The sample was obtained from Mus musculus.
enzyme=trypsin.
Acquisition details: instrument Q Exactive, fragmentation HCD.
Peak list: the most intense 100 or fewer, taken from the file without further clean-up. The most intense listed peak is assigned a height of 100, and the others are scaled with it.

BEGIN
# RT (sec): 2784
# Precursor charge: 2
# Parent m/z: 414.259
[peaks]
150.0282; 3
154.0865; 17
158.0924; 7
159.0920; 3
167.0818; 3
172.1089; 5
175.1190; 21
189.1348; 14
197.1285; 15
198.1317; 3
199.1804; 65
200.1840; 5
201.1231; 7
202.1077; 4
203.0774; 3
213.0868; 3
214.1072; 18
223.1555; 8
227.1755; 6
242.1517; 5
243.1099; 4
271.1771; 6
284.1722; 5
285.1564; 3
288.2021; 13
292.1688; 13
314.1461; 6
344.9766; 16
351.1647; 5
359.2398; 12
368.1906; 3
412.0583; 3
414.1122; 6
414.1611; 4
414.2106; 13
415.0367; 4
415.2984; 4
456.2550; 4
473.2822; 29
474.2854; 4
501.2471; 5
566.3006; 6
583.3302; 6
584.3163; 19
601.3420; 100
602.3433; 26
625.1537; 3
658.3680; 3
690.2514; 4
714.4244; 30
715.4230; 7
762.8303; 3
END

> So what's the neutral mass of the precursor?
826.503 Da, from (m/z − 1.00728) × 2.

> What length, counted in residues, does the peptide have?
7 residues long.

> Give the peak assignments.
175.1190 y1 +R, 288.2021 y2 +I, 473.2822 y4 +AN, 601.3420 y5 +Q, 714.4244 y6 +L, 227.1755 b2 +IL, 158.0924 y1-NH3, 271.1771 y2-NH3, 456.2550 y4-NH3, 584.3163 y5-NH3, 199.1804 a2, 242.1517 int. LQ, 314.1461 int. QAN, 200.1840 a2 iso1, 474.2854 y4 iso1, 602.3433 y5 iso1, 715.4230 y6 iso1

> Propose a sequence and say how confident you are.
- ILQANIR (0.95)

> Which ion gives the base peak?
The annotation at m/z 601.3420 is y5, which stands for the last 5 residues (QANIR), charge 1+.

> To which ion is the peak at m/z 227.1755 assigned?
The ion b2 accounts for m/z 227.1755: the first 2 residues (IL), charge 1+.

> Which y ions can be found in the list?
y1, y2, y4, y5 and y6.

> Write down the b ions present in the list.
b2.